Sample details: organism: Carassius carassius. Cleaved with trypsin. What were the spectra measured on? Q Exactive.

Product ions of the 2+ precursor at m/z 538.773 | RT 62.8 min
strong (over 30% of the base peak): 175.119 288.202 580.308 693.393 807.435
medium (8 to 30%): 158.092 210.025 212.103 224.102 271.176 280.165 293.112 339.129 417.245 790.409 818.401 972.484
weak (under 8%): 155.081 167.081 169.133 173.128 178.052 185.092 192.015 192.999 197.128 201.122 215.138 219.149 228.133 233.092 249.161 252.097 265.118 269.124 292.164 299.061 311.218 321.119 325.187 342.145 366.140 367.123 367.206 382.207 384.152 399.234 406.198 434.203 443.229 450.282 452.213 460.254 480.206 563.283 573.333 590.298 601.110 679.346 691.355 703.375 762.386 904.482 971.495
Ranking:
* DGPNIYELR (confident)
Molecular formula: C47H73N13O16; Theoretical neutral mass: 1075.5298 Da; Intensity explained: 69%; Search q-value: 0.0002; Observed mass: 1075.531 Da; Residues the ladder does not order: D1-G2
Fragment annotation: 580.308 is y4, 288.202 is y2, 693.393 is y5, 807.435 is y6, 175.119 is y1, 212.103 is int PN, 417.245 is y3, 790.409 is y6-NH3, 271.176 is y2-NH3, 158.092 is y1-NH3, 293.112 is int YE, 904.482 is y7, 252.097 is b3-H2O, 367.123 is b4-NH3, 563.283 is y4-NH3, 366.140 is b4-H2O, 399.234 is y3-H2O, 384.152 is b4, 406.198 is int IYE, 269.124 is int GPN, 382.207 is int GPNI, 265.118 is int YE-CO, 480.206 is b5-NH3, 228.133 is int NI, 155.081 is int GP, 325.187 is int PNI